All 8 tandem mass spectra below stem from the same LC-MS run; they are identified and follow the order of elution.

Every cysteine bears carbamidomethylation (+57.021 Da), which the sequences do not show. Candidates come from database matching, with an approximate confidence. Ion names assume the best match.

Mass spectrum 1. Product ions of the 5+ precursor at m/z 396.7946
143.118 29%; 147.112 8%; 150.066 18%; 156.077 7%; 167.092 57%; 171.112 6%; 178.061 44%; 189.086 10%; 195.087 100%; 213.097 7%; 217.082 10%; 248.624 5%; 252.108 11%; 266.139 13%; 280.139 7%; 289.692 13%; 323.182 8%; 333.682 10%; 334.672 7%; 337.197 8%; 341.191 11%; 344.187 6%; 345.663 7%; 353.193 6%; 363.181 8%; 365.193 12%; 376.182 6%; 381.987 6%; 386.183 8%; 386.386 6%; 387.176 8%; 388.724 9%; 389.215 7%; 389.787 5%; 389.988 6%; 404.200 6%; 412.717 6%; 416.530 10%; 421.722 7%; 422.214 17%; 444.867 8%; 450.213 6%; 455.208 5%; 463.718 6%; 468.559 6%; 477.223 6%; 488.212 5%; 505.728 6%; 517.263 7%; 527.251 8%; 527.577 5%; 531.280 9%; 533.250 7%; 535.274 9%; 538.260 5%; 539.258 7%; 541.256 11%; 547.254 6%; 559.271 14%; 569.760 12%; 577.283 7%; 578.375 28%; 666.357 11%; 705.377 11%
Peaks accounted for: 143.118 = int GL-CO; 147.112 = y1; 167.092 = a2; 171.112 = int GL; 195.087 = b2; 252.108 = b3; 280.139 = b6(2+); 323.182 = y3-H2O; 337.197 = a4; 341.191 = y3; 353.193 = y7(2+); 365.193 = b4; 404.200 = b5-H2O; 421.722 = y8(2+); 422.214 = b5; 444.867 = b13(3+); 505.728 = b10(2+); 531.280 = a6; 535.274 = y5; 539.258 = y15(3+); 541.256 = b6-H2O; 547.254 = b16(3+); 559.271 = b6; 569.760 = b11(2+); 705.377 = y7
Best candidate: GHGLGHGHEQQHGLGHGHK
Probability: 0.99
Formula: C83H122N34O24
Monoisotopic mass: 1978.9371 Da
Share of listed intensity explained: 52%
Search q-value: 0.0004

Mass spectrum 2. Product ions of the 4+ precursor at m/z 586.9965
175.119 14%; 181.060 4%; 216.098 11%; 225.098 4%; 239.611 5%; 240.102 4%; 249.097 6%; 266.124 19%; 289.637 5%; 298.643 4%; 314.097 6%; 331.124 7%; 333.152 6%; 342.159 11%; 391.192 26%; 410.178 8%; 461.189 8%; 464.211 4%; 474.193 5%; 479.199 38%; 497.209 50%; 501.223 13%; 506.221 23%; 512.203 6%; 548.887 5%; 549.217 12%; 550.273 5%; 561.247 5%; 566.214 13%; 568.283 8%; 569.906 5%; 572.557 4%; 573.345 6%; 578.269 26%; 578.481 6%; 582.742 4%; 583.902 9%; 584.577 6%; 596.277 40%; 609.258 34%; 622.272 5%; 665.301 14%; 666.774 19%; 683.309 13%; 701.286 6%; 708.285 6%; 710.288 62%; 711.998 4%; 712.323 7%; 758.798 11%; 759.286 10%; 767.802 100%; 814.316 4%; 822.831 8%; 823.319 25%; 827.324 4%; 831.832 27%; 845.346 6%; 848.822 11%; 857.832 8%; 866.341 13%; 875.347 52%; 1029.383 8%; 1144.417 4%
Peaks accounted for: 175.119 = y1; 216.098 = int SQ; 225.098 = int HS; 240.102 = b5-H2O(2+); 249.097 = b2-NH3; 266.124 = b2; 289.637 = b6-H2O(2+); 298.643 = b6(2+); 331.124 = int SQD; 333.152 = b7-H2O(2+); 342.159 = b7(2+); 391.192 = y3; 410.178 = b4; 479.199 = b5-H2O; 497.209 = b5; 501.223 = y8(2+); 506.221 = y4; 512.203 = y13(3+); 568.283 = a6; 578.269 = b6-H2O; 582.742 = precursor-NH3(4+); 583.902 = y15(3+); 596.277 = b6; 609.258 = y10(2+); 665.301 = b7-H2O; 666.774 = y11(2+); 683.309 = b7; 701.286 = y12-H2O(2+); 708.285 = y6; 710.288 = y12(2+); 758.798 = y13-H2O(2+); 759.286 = y13-NH3(2+); 767.802 = y13(2+); 822.831 = y14-H2O(2+); 823.319 = y14-NH3(2+); 827.324 = y7-H2O; 831.832 = y14(2+); 866.341 = y15-H2O(2+); 875.347 = y15(2+)
Best candidate: HQGSSVSQDSDSERHSDDSER
Probability: 0.99
Formula: C88H137N33O43
Monoisotopic mass: 2343.9548 Da
Share of listed intensity explained: 83%
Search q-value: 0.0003

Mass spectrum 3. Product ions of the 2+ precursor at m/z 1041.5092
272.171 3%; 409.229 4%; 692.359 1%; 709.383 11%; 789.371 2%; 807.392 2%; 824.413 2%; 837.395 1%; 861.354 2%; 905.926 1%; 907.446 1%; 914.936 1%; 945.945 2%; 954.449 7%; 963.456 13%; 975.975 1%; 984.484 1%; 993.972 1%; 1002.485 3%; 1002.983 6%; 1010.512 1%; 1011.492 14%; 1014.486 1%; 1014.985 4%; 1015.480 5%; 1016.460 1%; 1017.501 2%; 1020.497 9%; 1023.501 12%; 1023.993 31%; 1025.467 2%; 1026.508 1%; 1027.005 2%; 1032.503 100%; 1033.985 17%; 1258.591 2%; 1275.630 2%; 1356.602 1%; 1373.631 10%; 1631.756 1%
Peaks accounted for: 272.171 = y2; 409.229 = y3; 692.359 = y6-NH3; 709.383 = y6; 807.392 = y7-NH3; 824.413 = y7; 837.395 = b15(2+); 861.354 = b8; 905.926 = b16(2+); 907.446 = y16-NH3(2+); 945.945 = b17-NH3(2+); 954.449 = b17(2+); 975.975 = y17-NH3(2+); 984.484 = y17(2+); 1032.503 = precursor-H2O(2+); 1258.591 = b11; 1356.602 = b12-NH3; 1373.631 = b12
Best candidate: NHHGSAQEQLRDGSRHPR
Probability: 0.90
Formula: C83H132N36O28
Monoisotopic mass: 2081.0012 Da
Share of listed intensity explained: 54%
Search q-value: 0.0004

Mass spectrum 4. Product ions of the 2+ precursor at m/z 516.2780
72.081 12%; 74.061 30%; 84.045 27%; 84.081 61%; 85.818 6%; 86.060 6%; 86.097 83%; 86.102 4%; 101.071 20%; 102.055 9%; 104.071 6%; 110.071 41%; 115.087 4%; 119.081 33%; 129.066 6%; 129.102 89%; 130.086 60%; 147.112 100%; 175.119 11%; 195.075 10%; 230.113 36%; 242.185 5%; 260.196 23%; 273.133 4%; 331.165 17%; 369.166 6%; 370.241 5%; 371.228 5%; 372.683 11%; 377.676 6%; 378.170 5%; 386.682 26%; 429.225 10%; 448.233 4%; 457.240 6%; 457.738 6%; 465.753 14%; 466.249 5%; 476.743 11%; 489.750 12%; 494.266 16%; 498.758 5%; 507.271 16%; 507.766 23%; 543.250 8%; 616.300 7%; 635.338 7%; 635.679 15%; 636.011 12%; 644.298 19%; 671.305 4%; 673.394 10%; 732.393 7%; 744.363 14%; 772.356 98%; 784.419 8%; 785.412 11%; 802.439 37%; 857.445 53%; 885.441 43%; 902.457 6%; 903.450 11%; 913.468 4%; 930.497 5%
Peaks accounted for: 74.061 = a1; 84.045 = E-H2O immonium; 84.081 = K-NH3 immonium; 86.097 = L/I immonium; 101.071 = Q immonium; 102.055 = E immonium; 129.102 = y1-H2O; 130.086 = y1-NH3; 147.112 = y1; 230.113 = b2; 242.185 = y2-H2O; 260.196 = y2; 370.241 = y3-H2O; 371.228 = y3-NH3; 377.676 = b6-H2O(2+); 378.170 = b6-NH3(2+); 386.682 = b6(2+); 457.240 = y7-NH3(2+); 457.738 = y7-NH3(2+) iso1; 465.753 = y7(2+); 507.271 = precursor-H2O(2+); 507.766 = precursor-NH3(2+); 543.250 = int QERE; 616.300 = a5; 644.298 = b5; 673.394 = y5; 744.363 = a6; 772.356 = b6; 785.412 = y6-NH3; 802.439 = y6; 857.445 = a7; 885.441 = b7; 913.468 = y7-NH3; 930.497 = y7
Best candidate: TQEREQIK
Probability: 0.99
Formula: C42H74N14O16
Monoisotopic mass: 1030.5407 Da
Share of listed intensity explained: 76%
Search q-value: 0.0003

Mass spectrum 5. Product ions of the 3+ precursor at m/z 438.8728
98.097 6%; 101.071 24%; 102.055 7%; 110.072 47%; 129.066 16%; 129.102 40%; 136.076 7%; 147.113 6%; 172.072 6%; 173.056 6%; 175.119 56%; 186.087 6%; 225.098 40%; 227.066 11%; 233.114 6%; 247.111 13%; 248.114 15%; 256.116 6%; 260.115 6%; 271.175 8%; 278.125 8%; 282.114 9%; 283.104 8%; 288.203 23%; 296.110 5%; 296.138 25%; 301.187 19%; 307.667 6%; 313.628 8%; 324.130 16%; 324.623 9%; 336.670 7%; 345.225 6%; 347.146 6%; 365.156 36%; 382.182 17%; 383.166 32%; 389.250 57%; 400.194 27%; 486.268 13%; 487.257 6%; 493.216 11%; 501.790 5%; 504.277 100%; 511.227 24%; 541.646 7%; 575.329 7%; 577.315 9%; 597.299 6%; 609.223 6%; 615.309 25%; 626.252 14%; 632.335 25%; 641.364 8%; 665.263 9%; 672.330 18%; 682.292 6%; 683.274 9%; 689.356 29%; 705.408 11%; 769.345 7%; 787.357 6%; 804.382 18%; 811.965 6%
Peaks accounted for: 101.071 = Q immonium; 110.072 = H immonium; 173.056 = int DG; 175.119 = y1; 186.087 = int GQ; 225.098 = b2; 247.111 = b5-H2O(2+); 256.116 = b5(2+); 271.175 = y2-NH3; 278.125 = b3-H2O; 288.203 = y2; 296.138 = b3; 307.667 = y5-H2O(2+); 313.628 = b6(2+); 336.670 = y6-NH3(2+); 365.156 = b4-H2O; 383.166 = b4; 389.250 = y3; 486.268 = y4-H2O; 493.216 = b5-H2O; 504.277 = y4; 511.227 = b5; 609.223 = b6-NH3; 615.309 = y5-NH3; 626.252 = b6; 632.335 = y5; 665.263 = b7-H2O; 672.330 = y6-NH3; 683.274 = b7; 689.356 = y6; 787.357 = y7-NH3; 804.382 = y7
Best candidate: HSASQDGQDTIR
Probability: 0.99
Formula: C51H83N19O22
Monoisotopic mass: 1313.5960 Da
Share of listed intensity explained: 69%
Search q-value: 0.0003

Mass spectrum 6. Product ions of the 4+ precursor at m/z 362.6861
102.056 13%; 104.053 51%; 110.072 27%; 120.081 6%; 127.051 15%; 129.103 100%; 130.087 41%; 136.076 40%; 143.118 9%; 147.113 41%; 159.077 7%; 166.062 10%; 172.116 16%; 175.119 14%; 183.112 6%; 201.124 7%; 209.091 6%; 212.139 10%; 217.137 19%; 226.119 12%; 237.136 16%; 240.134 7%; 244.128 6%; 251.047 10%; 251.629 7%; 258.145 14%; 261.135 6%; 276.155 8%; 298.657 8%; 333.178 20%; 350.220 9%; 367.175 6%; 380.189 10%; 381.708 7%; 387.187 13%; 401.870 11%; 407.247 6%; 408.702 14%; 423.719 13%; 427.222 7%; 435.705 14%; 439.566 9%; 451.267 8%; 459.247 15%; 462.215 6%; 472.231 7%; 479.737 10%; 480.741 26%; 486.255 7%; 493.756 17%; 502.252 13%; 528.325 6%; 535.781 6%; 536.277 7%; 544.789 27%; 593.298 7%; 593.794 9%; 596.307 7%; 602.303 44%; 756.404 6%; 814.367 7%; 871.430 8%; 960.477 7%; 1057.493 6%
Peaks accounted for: 102.056 = E immonium; 104.053 = M immonium; 129.103 = y1-H2O; 130.087 = y1-NH3; 147.113 = y1; 217.137 = a2; 244.128 = int DK; 258.145 = y2-H2O; 276.155 = y2; 333.178 = y3; 367.175 = y6(2+); 401.870 = y10(3+); 423.719 = y7(2+); 439.566 = y11(3+); 472.231 = y8-NH3(2+); 480.741 = y8(2+); 535.781 = y9-H2O(2+); 536.277 = y9-NH3(2+); 544.789 = y9(2+); 593.298 = y10-H2O(2+); 593.794 = y10-NH3(2+); 602.303 = b5; 960.477 = y8
Best candidate: MIDKNLREDGEK
Probability: 0.99
Formula: C59H102N18O22S
Monoisotopic mass: 1446.7137 Da
Share of listed intensity explained: 53%
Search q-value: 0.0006

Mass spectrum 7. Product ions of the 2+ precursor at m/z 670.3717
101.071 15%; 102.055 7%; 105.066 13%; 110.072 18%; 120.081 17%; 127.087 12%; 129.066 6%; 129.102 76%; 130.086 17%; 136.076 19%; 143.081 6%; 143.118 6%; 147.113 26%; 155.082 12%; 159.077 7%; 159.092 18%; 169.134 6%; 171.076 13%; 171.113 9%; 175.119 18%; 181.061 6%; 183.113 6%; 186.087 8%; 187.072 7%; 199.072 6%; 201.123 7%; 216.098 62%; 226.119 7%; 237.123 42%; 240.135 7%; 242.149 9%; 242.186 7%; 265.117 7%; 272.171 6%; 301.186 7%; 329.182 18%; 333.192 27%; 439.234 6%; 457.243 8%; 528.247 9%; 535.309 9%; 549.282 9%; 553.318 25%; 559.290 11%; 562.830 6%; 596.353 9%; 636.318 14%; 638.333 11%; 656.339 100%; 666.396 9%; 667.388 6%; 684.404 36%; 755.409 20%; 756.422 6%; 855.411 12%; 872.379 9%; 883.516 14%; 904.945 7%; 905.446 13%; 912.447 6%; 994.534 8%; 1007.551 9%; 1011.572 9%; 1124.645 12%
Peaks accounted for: 101.071 = Q immonium; 102.055 = E immonium; 129.102 = y1-H2O; 130.086 = y1-NH3; 147.113 = y1; 159.092 = W immonium; 199.072 = b2-NH3; 216.098 = b2; 242.149 = int QL; 301.186 = a3; 329.182 = b3; 333.192 = y2; 439.234 = b4-H2O; 457.243 = b4; 559.290 = y4; 562.830 = y9(2+); 638.333 = y5-H2O; 656.339 = y5; 666.396 = b6-H2O; 684.404 = b6; 755.409 = y6; 994.534 = y8-NH3; 1007.551 = b9; 1011.572 = y8; 1124.645 = y9
Best candidate: SQLQKVPPEWK
Probability: 0.99
Formula: C62H98N16O17
Monoisotopic mass: 1338.7296 Da
Share of listed intensity explained: 56%
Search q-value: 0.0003

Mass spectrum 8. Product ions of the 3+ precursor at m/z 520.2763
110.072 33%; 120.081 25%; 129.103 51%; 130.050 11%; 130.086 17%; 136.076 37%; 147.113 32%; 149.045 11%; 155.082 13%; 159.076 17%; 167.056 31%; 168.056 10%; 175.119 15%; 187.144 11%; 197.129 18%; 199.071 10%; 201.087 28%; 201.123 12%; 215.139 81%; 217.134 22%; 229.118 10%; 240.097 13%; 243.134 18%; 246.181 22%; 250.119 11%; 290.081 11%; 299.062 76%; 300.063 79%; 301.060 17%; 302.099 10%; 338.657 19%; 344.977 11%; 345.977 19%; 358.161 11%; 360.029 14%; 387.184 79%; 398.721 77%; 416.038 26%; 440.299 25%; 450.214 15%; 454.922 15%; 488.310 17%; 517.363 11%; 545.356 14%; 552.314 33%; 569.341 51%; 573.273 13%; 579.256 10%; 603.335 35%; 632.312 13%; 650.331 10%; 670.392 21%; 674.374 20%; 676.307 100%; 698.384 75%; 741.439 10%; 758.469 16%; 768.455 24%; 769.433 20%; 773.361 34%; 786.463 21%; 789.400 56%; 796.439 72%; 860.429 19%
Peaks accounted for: 120.081 = F immonium; 175.119 = y1; 338.657 = y6(2+); 387.184 = y7(2+); 450.214 = y4; 517.363 = a4; 545.356 = b4; 579.256 = y5; 676.307 = y6; 758.469 = a7; 768.455 = b7-H2O; 769.433 = b7-NH3; 773.361 = y7; 786.463 = b7
Best candidate: RFKIPGSPPESMGR
Probability: 0.90
Formula: C68H111N21O19S
Monoisotopic mass: 1557.8086 Da
Share of listed intensity explained: 23%
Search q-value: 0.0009

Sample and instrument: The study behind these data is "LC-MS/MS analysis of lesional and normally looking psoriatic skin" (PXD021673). Taxonomy: Homo sapiens. Label-free proteomics of skin biopsies comparing lesional and normally looking (uninvolved) skin of plaque psoriasis patients with skin of healthy volunteers. Each patient gave a paired lesional and uninvolved biopsy; volunteers gave one biopsy each (5 per group). Differentially expressed proteins were examined for metabolic changes and estrogen-responsive proteins. Punch biopsies homogenised in liquid nitrogen, SDC lysis with TCEP/chloroacetamide, trypsin digestion, SDB-RPS StageTip cleanup; nano-LC on C18 column (55 min gradient), Q Exactive Plus DDA with HCD, label-free MaxQuant quantification. Sample details: material: healthy skin; clinical group: healthy volunteer. The enzyme used for digestion was trypsin. Dissociation method: HCD.